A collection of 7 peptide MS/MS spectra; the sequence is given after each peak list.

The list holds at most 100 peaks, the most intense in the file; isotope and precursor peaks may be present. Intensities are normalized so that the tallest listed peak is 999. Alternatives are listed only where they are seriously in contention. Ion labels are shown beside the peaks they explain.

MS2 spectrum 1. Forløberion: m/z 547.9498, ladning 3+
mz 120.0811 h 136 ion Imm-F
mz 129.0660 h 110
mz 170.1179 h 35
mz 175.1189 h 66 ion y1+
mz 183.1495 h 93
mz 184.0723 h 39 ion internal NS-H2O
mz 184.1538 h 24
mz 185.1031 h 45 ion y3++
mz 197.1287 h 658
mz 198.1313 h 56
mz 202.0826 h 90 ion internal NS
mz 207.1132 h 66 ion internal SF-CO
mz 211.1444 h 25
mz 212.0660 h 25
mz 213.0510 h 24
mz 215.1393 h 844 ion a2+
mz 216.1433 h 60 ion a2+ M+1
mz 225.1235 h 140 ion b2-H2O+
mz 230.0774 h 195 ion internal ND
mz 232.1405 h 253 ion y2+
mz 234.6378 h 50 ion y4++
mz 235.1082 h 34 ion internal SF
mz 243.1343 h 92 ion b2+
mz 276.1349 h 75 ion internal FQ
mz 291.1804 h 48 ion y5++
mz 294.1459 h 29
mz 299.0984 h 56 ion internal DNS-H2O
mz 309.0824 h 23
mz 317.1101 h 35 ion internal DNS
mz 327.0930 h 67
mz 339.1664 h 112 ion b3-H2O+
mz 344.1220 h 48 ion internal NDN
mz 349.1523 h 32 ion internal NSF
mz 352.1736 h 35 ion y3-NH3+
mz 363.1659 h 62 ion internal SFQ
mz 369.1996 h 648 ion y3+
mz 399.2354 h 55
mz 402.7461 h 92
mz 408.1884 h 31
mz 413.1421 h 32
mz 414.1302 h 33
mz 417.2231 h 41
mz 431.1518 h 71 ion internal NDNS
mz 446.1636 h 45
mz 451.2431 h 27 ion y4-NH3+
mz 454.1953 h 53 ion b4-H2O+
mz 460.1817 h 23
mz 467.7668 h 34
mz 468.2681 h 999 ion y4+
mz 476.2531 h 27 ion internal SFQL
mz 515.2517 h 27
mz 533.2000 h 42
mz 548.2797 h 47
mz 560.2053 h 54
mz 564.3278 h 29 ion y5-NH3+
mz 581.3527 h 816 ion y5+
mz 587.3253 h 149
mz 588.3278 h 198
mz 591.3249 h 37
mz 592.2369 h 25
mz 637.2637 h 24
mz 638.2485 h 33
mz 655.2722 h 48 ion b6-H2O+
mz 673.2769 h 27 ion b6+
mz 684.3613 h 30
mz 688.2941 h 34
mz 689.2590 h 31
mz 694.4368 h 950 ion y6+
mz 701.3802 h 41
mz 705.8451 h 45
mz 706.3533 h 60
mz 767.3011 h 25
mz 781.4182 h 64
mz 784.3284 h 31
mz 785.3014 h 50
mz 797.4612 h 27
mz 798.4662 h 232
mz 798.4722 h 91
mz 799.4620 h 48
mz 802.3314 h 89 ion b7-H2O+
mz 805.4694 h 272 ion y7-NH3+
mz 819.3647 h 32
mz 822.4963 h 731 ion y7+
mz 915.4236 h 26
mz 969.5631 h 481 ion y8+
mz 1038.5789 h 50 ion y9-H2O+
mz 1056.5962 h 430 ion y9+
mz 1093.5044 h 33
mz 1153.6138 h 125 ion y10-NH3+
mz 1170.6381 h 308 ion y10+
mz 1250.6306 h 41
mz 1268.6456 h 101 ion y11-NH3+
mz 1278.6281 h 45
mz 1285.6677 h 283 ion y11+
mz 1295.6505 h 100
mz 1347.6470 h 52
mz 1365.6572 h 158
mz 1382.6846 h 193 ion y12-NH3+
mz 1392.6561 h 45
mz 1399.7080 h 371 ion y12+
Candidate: EINDNSFQLIVHGR
Match probability: 99%
Chemical formula: C71H112N22O23

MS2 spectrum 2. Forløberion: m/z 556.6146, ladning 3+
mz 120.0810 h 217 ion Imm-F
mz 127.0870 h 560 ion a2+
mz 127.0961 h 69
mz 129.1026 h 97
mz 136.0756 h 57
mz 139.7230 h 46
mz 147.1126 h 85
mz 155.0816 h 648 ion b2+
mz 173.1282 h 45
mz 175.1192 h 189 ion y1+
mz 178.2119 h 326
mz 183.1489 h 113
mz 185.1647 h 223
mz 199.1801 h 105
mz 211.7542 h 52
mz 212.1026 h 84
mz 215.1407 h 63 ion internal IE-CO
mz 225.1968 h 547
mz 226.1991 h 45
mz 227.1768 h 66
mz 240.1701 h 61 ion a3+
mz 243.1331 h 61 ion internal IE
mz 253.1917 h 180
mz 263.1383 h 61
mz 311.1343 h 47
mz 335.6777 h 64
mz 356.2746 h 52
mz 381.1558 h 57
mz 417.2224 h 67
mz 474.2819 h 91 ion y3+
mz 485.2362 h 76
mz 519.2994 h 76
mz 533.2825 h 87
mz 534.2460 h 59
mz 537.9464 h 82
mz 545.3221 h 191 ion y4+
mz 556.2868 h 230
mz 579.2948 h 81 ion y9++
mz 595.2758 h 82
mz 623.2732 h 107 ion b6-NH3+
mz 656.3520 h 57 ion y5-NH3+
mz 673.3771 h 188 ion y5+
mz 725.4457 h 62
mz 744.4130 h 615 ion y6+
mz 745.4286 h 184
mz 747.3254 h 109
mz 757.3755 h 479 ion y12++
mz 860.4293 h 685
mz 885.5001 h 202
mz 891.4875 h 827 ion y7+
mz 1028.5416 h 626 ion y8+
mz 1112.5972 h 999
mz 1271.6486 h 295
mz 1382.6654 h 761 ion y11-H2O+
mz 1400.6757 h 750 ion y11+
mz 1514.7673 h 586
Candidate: GPIENEHFAQAWLR
Match probability: 99%
Chemical formula: C76H110N22O21

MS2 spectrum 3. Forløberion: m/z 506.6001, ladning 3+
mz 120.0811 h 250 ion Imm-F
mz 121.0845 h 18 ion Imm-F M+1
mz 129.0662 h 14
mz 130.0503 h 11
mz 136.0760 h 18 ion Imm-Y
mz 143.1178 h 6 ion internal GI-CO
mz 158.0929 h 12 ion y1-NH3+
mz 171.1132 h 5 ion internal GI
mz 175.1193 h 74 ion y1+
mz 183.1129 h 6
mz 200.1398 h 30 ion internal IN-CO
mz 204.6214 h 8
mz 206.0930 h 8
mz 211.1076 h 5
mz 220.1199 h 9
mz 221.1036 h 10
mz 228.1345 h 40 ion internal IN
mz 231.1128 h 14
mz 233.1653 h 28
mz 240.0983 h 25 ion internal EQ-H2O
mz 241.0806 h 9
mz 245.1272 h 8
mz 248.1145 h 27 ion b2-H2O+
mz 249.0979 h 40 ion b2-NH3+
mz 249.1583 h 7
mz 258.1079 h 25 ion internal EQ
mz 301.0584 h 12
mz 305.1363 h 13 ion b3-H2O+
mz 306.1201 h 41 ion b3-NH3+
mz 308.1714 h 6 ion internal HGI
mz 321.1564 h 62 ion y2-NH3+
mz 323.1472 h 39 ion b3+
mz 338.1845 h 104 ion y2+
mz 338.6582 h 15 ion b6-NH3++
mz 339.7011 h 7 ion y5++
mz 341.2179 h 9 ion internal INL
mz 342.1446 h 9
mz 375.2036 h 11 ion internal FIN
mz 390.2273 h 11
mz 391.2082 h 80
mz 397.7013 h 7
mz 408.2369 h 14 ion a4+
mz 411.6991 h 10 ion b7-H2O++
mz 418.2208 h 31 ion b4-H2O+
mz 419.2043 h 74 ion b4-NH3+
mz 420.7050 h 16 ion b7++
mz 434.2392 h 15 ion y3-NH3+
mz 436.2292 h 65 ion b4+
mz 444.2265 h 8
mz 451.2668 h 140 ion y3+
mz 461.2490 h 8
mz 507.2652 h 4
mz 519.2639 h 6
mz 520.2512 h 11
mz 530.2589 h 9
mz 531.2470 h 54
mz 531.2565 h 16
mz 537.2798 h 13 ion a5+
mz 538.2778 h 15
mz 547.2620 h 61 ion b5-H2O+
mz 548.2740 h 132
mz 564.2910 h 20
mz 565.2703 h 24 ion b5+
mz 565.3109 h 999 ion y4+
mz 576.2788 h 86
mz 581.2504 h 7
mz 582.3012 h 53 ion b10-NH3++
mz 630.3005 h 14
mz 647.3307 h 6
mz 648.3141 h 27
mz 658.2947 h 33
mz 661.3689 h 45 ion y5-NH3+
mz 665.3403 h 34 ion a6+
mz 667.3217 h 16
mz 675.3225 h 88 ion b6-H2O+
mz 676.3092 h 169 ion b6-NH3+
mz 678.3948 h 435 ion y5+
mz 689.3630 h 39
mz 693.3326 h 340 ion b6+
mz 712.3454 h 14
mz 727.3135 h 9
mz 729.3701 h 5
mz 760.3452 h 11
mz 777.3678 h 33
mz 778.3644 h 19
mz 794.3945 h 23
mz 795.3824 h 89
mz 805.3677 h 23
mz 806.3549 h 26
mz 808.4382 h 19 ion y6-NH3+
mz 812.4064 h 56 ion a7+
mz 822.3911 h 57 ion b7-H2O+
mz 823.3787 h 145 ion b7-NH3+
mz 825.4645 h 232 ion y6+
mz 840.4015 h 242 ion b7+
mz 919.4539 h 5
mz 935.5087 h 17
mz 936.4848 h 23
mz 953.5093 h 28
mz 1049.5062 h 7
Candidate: QHGIEQFINLYR
Match probability: 99%
Chemical formula: C69H104N20O19

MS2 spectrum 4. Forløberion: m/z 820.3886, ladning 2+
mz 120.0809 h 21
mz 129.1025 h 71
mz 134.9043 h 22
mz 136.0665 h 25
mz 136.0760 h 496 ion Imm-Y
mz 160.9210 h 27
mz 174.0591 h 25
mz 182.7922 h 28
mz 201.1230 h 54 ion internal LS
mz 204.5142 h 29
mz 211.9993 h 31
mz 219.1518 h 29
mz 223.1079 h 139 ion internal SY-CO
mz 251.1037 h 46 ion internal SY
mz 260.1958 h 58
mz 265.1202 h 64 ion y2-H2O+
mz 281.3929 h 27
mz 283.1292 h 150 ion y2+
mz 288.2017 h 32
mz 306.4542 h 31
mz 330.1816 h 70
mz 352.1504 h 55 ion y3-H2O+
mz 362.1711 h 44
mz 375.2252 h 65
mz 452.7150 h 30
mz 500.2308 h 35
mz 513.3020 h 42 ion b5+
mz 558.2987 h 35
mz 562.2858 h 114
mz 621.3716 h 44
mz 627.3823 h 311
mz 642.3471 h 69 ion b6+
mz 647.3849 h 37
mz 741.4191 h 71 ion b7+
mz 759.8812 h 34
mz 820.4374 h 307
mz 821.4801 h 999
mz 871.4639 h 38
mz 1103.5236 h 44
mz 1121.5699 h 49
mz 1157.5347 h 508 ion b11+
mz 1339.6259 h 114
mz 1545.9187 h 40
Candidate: KLEAAEVEDGDLSYT
Match probability: 90%
Chemical formula: C70H110N16O29

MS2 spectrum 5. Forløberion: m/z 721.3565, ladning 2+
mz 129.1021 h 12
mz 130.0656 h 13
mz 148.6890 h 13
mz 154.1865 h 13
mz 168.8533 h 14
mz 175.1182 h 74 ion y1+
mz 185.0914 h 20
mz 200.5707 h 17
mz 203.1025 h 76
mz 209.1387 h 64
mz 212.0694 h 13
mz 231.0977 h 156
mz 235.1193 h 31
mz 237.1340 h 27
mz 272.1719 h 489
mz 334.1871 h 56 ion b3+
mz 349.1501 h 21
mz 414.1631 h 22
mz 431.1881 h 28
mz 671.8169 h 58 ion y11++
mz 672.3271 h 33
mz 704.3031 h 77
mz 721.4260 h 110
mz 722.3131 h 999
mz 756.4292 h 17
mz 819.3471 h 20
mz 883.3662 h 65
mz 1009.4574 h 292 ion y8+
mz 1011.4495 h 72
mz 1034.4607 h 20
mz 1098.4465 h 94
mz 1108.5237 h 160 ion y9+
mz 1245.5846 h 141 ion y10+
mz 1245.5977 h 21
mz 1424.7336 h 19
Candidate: VPHVFDDETVQR
Match probability: 90%
Chemical formula: C63H96N18O21

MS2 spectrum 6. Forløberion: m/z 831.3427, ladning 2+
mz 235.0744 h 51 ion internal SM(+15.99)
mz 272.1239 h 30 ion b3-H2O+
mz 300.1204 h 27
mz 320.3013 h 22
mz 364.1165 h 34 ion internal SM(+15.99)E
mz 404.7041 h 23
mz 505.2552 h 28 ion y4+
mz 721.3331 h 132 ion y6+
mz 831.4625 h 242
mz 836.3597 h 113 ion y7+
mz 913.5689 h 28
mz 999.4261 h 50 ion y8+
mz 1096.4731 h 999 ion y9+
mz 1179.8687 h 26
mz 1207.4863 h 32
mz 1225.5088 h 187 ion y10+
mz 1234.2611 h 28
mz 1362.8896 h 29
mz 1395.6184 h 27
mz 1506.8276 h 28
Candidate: TTSM(+15.99)EPYDSEQMAR
Match probability: 90%
Chemical formula: C66H104N18O28S2

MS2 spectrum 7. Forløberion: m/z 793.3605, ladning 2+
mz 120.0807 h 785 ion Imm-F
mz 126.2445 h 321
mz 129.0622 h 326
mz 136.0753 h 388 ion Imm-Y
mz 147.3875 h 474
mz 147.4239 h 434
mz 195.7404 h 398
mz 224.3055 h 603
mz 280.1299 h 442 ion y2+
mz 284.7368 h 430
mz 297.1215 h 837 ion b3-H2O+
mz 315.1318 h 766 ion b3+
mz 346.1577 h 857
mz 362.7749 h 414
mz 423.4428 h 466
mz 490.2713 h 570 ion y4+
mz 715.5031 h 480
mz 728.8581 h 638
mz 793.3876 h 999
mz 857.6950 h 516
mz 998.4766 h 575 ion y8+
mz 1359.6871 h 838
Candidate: EANMAAYC(+57.02)GKPINF
Match probability: 90%
Chemical formula: C69H104N18O21S2

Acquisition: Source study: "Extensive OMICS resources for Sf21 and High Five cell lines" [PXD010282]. The study covers Spodoptera frugiperda and Trichoplusia ni. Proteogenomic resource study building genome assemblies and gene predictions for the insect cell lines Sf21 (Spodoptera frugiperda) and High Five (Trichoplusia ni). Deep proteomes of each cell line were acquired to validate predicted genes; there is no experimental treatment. Peptides were produced with trypsin as the protease. Peaks come from MaxQuant's processed lists, in which most multiply charged fragments are given as 1+.